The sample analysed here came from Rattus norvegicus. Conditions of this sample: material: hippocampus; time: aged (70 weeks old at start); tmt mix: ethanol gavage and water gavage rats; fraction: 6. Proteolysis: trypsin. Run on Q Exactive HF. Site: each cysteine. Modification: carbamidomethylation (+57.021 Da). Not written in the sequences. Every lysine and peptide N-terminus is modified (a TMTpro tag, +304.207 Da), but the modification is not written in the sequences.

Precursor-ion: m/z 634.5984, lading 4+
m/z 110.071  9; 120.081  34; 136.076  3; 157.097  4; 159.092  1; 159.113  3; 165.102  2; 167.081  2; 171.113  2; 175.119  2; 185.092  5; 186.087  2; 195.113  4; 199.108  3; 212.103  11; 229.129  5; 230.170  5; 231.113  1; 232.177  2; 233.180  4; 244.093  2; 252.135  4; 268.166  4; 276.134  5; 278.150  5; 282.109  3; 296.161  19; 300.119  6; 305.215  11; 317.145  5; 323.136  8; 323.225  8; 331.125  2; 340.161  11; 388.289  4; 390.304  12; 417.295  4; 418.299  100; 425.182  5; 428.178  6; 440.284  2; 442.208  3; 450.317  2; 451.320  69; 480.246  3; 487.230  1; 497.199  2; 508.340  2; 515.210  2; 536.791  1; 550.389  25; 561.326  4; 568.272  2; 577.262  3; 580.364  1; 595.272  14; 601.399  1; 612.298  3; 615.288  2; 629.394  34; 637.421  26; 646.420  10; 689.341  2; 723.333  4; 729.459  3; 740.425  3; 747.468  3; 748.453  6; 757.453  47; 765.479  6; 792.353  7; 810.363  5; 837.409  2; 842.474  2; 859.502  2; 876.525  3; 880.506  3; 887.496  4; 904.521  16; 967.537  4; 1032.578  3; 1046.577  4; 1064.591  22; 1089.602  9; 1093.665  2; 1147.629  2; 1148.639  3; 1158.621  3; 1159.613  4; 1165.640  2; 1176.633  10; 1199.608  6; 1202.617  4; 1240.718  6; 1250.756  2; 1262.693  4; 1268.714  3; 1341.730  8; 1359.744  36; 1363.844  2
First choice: IPNQFQGSPPTPSDQSVK
Reliability: very high
Elemental formula: C100[13C]14H181N25[15N]4O35; Intensity explained: 80%; Cleavages seen: 16 of 17; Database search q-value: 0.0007; From protein: Heme-binding protein 1 (Hebp1, A0A9K3Y6Z3); Position in protein: 104-121; Protein's organism: Rattus norvegicus; Order taken from the database: P2-N3
Fragment matches:
b(1) 418.299
y(1) 451.320
b(4) 757.453
y(10) 1359.744
immonium F 120.081
b(3) 629.394
y(3) 637.421
y(2) 550.389
y(7) 1064.591
internal PPT 296.161
b(5) 904.521
internal PPTPSD 595.272
a(1) 390.304
internal PNQ 340.161
whole tag 305.215
internal PN 212.103
b(8) 1176.633
b(7) 1089.602
y(10)-18 1341.730
internal PSD 300.119
y(4)-17 748.453
y(4) 765.479
internal PSDQ 428.178
internal SP 185.092
internal PPT-18 278.150
internal QF 276.134
y(9) 1262.693
y(6) 967.537
internal SP-28 157.097
b(5)-17 887.496
b(8)-17 1159.613
y(7)-18 1046.577
internal PP 195.113
b(4)-17 740.425
a(4) 729.459
y(5) 880.506
internal PSD-18 282.109
y(4)-18 747.468
b(6) 1032.578
a(8) 1148.639
b(8)-18 1158.621
internal PPTPS 480.246
a(5) 876.525
internal PT 199.108
y(8) 1165.640
internal SP-18 167.081
internal PT-28 171.113
internal QG 186.087
y(8)-18 1147.629
internal SDQ 331.125
internal PSDQS 515.210
internal PNQFQ 615.288
internal DQ 244.093
a(3) 601.399
internal PNQF 487.230